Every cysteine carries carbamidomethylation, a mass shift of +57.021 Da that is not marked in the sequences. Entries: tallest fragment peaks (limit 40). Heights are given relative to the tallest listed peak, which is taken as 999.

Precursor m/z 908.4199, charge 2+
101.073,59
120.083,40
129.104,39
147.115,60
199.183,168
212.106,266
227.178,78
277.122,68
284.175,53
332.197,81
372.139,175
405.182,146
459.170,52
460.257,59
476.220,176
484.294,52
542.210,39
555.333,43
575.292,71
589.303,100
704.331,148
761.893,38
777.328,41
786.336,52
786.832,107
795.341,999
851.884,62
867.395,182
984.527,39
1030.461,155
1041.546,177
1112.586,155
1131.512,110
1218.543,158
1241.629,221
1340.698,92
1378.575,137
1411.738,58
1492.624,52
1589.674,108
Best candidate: ILPNCSTYYDEQGQK
Confidence: 90%
Lower-ranked matches: none
Modified residues: only the fixed ones | Elemental formula: C78H118N20O28S | Error: +5.9 ppm | Bonds covered: 13 of 14 | Protein: P-type Ca(2+) transporter (RAK27_13130, A0AAW9K151) | Residues: 457-471 | Observed mass: 1814.825 Da
Fragment matches: 795.34 (y13++), 212.11 (int PN), 867.40 (y7), 372.14 (int PNC), 199.18 (a2), 1218.54 (y10), 1030.46 (y8), 704.33 (y6), 1378.58 (y11), 1131.51 (y9), 1589.67 (y13), 786.83 (y13-NH3++), 589.30 (y5), 332.20 (y3), 227.18 (b2), 851.88 (y14++), 147.12 (y1), 460.26 (y4), 101.07 (imm Q), 786.34 (y13-H2O++), 459.17 (int PNCS), 1492.62 (y12), 129.10 (y1-H2O)

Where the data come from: Recorded for this sample: material: bacterial cells; medium: meat simulation medium; time: exponential growth phase. For digestion, trypsin was used. Mass spectrometer: Q Exactive HF-X. Fragmentation method: HCD.